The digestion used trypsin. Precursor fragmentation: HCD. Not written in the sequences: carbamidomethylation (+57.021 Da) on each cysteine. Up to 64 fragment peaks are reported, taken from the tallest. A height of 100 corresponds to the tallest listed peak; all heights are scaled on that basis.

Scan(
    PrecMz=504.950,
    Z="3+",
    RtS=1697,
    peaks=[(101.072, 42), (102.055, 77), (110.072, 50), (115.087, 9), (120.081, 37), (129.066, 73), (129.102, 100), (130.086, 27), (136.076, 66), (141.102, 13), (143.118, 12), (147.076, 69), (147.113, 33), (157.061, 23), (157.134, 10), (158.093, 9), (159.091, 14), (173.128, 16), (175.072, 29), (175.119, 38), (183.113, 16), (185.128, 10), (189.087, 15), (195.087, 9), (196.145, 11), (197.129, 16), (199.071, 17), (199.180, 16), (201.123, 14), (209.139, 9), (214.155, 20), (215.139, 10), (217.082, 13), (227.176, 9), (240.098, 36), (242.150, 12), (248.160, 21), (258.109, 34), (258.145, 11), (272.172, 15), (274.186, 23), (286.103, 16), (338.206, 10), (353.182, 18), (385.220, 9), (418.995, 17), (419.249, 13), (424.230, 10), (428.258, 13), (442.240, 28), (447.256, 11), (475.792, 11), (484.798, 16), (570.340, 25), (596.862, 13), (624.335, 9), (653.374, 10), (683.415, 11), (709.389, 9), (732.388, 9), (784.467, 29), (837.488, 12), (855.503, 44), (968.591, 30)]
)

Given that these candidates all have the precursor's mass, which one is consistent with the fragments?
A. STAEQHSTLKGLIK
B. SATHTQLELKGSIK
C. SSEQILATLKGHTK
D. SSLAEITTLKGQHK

SSEQILATLKGHTK, listed as C. b and y ions matched: 2 for A, 1 for B, 12 for C and 2 for D.

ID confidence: 99%
Ions assigned:
* 101.07 = immonium Q
* 102.06 = immonium E
* 110.07 = immonium H
* 129.10 = y1-18
* 130.09 = y1-17
* 147.08 = a2
* 147.11 = y1
* 157.06 = b2-18
* 175.07 = b2
* 248.16 = y2
* 286.10 = b3-18
* 385.22 = y3
* 419.25 = y8-18^2
* 424.23 = y4-18
* 428.26 = y8^2
* 442.24 = y4
* 475.79 = y9-18^2
* 484.80 = y9^2
* 570.34 = y5
* 596.86 = y11-17^2
* 624.34 = b12-18^2
* 683.42 = y6
* 784.47 = y7
* 837.49 = y8-18
* 855.50 = y8
* 968.59 = y9